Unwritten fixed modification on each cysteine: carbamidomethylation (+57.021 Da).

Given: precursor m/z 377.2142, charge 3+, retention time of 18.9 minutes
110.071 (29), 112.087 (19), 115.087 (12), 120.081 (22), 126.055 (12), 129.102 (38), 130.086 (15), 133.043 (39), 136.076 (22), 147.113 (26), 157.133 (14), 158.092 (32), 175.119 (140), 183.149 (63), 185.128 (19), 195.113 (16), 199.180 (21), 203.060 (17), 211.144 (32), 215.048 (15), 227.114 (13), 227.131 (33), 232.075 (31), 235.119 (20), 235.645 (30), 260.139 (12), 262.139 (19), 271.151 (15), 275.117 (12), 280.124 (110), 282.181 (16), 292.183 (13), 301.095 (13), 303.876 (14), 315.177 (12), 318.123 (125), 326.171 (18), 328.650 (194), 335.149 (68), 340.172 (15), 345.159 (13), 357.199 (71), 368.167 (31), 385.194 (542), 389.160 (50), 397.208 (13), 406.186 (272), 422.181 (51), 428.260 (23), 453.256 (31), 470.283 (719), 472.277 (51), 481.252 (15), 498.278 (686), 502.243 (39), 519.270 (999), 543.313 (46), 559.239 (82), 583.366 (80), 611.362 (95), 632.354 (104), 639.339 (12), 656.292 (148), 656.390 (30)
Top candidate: RGGNIILACR
Confidence in the match: 99%
PTMs: only the fixed ones
Formula: C46H84N18O13S
Matched intensity: 76%
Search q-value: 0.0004
From protein: Retinol dehydrogenase 13 (RDH13, Q8NBN7)
Position in protein: 61-70
Organism: Homo sapiens
Observed mass: 1128.621 Da
Order not fixed by the main ion series: R1-G3
Peak assignments:
mz,ion
175.119,y1
335.149,y2
406.186,y3
519.270,y4
260.139,y4++
632.354,y5
271.151,b3
385.194,b4
498.278,b5
611.362,b6
158.092,y1-NH3
318.123,y2-NH3
389.160,y3-NH3
502.243,y4-NH3
368.167,b4-NH3
481.252,b5-NH3
357.199,a4
470.283,a5
583.366,a6
157.133,int(LA-CO)
185.128,int(LA)
232.075,int(AC)
345.159,int(LAC)
112.087,R-NH3 immonium
133.043,C(cam) immonium

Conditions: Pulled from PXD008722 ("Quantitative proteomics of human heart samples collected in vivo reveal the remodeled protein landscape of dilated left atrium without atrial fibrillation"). The sample derives from Homo sapiens. Recorded for this sample: material: right atrium biopsy; clinical group: mitral valve regurgitation; fraction: 7. The protease here was trypsin. Which instrument and fragmentation? Q Exactive and HCD.